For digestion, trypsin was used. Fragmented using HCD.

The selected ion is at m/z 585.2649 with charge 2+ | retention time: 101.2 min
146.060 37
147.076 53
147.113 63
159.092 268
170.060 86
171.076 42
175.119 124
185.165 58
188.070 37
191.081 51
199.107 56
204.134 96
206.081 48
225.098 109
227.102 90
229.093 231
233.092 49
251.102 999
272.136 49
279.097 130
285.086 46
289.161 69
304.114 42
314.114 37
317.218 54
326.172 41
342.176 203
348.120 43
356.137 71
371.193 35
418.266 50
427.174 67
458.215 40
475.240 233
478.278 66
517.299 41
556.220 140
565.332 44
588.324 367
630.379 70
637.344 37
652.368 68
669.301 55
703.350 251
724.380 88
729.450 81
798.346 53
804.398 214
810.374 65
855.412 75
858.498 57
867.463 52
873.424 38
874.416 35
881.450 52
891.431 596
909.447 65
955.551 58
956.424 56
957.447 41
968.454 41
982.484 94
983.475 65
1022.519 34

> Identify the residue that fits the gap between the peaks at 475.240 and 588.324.
gap=113.084; residue=leucine or isoleucine (L/I); residue mass=113.084

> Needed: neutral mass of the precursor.
1168.515 Da, obtained as 2 × (m/z − 1.00728).

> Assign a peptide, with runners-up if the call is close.
DYSTDIWNR
Posterior probability: 99%
Other possibilities: none

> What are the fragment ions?
175.119 (y1+); 289.161 (y2+); 475.240 (y3+); 588.324 (y4+); 703.350 (y5+); 804.398 (y6+); 891.431 (y7+); 279.097 (b2+); 272.136 (y2-NH3+); 458.215 (y3-NH3+); 873.424 (y7-H2O+); 348.120 (b3-H2O+); 251.102 (a2+); 304.114 (int STD); 159.092 (immonium W)
Another precursor seems to contribute: SHMAELEPEVLEQIK [z=3] - 147.113 (y1+); 225.098 (b2+); 356.137 (b3+); 427.174 (b4+); 517.299 (y4+); 556.220 (b5+); 630.379 (y5+); 669.301 (b6+); 729.450 (y6+); 798.346 (b7+); 955.551 (y8+)